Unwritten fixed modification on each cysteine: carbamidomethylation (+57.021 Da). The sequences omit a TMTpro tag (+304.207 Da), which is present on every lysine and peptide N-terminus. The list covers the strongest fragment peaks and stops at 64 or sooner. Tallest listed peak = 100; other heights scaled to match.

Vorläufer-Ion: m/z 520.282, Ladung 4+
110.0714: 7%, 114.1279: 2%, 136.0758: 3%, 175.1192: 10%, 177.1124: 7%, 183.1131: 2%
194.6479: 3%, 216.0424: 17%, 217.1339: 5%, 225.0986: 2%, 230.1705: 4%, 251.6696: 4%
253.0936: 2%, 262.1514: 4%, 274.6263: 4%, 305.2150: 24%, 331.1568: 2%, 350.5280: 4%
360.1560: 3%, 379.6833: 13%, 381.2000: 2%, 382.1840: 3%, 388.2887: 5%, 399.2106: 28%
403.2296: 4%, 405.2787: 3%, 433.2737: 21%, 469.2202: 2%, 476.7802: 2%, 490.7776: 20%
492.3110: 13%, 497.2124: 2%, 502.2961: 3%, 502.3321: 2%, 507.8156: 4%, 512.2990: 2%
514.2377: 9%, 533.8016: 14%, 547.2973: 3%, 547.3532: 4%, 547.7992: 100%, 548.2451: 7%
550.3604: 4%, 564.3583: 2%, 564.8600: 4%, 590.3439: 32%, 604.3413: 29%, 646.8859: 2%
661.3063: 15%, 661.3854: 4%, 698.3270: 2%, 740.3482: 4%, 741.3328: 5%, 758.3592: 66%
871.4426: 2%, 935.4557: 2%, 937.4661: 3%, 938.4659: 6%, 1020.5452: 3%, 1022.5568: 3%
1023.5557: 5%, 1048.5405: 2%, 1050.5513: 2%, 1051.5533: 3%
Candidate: Y(+79.97)KNILPFDHSR [99%]
Share of listed intensity explained: 66%
Taxon: Homo sapiens
Precursor neutral mass: 2077.099 Da
Explained peaks: b3++ (547.7992); y6 (758.3592); b4++ (604.3413); y3 (399.2106); cleaved tag (305.2150); b2++ (490.7776); imm. Y(ph) (216.0424); y5 (661.3063); y6++ (379.6833); y1 (175.1192); y4 (514.2377); imm. H (110.0714); b1 (548.2451); y6-NH3 (741.3328); KN internal (547.3532); y6-H2O (740.3482); y2 (262.1514); imm. Y (136.0758); PFD internal (360.1560); y3-NH3 (382.1840); DH internal (253.0936); HS internal (225.0986); y5++ (331.1568); y4-NH3 (497.2124); y7 (871.4426); y3-H2O (381.2000)

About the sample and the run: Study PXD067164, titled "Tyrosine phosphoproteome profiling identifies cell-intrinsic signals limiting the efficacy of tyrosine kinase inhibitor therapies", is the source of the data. Species of origin: Homo sapiens. Recorded for this sample: material: cultured cancer cells; medium: RPMI-1640 with 10% FBS; extract: phosphotyrosine peptide immunoprecipitation then Fe-NTA enrichment. The proteins were cleaved with trypsin. Setup: Orbitrap Exploris 480, HCD.